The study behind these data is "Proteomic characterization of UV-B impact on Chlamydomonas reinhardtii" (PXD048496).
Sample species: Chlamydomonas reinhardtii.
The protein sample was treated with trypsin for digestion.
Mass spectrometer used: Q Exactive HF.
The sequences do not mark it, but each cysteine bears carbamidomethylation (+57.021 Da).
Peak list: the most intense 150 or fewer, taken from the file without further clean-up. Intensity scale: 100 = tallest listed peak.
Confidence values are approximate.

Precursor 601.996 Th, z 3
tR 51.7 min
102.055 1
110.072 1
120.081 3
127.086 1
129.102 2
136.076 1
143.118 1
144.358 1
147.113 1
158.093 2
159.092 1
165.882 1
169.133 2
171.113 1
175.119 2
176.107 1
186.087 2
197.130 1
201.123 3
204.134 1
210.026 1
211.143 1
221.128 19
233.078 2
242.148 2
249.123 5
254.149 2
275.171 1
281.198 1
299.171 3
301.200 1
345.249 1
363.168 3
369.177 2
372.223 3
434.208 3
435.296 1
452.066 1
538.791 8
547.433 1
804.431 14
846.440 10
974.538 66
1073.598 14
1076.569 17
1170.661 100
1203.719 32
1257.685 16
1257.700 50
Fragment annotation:
102.055	immonium E
120.081	immonium F
129.102	y1-H2O
143.118	internal GL-CO
147.113	y1
158.093	internal NA-CO
169.133	internal PV-CO
171.113	internal GL
186.087	internal NA
197.130	internal PV
201.123	internal IS
204.134	y2
221.128	a2
249.123	b2
254.149	internal PVG
275.171	y3
299.171	internal NAI
363.168	b3
372.223	y4
434.208	b4
804.431	y7
974.538	y9
1073.598	y10
1170.661	y11
1257.700	y12
What it could be: {"TFNAISPVGLERFPAGK": 0.99}
Formula: C83H130N22O23 | Intensity explained: 75% | Order not shown by the fragments: T1-F2, G9-L10, E11-F13